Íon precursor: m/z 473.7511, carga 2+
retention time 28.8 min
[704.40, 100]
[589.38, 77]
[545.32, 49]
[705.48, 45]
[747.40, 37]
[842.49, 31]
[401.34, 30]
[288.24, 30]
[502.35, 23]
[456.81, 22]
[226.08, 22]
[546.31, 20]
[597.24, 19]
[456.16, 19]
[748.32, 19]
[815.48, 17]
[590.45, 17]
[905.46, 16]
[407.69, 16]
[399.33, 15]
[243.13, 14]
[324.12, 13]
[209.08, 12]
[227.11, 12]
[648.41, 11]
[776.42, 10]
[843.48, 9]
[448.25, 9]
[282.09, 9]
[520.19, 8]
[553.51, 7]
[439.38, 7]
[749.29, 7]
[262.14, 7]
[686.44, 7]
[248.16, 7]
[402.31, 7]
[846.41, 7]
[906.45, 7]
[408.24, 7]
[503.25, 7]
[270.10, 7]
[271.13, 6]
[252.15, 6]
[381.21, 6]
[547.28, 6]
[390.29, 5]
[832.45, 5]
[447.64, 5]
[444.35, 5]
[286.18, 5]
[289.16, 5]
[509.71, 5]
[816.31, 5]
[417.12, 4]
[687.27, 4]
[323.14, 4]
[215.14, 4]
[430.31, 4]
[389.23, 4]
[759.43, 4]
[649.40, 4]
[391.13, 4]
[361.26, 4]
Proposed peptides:
1. NQDSTILR, probability 0.99
Modifications: none | Elemental formula: C38H67N13O15 | Theoretical neutral mass: 945.4880 Da | Precursor mass error: -0.3 ppm | Explained intensity: 45% | Neutral mass: 945.488 Da
Peak assignments:
* 215.14 = a2
* 226.08 = b2-NH3
* 243.13 = b2
* 288.24 = y2
* 401.34 = y3
* 402.31 = y3 iso1
* 502.35 = y4
* 503.25 = y4 iso1
* 589.38 = y5
* 590.45 = y5 iso1
* 686.44 = y6-H2O
* 704.40 = y6
* 705.48 = y6 iso1
* 815.48 = y7-NH3
* 816.31 = y7-NH3 iso1
* 832.45 = y7

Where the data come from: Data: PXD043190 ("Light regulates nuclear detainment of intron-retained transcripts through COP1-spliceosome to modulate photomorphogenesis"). The biological material was derived from Arabidopsis thaliana. Cleavage enzyme: trypsin. Instrument used: Orbitrap Fusion. Fragmentation used: HCD. Fragment masses are of low resolution, good to about 0.5 m/z.